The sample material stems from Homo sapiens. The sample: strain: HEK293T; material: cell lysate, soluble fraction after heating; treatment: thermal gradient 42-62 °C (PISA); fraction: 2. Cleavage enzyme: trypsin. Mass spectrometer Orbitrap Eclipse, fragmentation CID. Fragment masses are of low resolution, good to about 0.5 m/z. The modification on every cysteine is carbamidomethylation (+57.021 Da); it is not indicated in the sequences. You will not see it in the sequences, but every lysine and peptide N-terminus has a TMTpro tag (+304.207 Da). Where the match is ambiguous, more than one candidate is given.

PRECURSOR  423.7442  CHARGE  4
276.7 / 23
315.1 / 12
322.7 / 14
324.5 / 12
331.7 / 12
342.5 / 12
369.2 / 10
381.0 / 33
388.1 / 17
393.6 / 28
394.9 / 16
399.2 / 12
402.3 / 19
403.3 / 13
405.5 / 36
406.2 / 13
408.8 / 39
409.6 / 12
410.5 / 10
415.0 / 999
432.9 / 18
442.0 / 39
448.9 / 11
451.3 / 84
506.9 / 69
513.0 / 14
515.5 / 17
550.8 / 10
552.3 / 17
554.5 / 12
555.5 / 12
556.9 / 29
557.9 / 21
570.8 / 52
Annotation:
mz,ion
451.3,y1 +K
276.7,y2 2+ +T
405.5,y4 2+ +EQ
506.9,b6 2+
570.8,b7 2+ +Q
Top hit: HLQEAEQTK
Match confidence: 99%
Molecular formula: C61[13C]14H124N16[15N]4O23 | Calculated mass: 1690.9499 Da | Intensity explained: 15% | Cleavages seen: 4 of 8 | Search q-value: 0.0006 | Protein's organism: Homo sapiens | Precursor neutral mass: 1690.948 Da | Order not fixed by the main ion series: H1-A5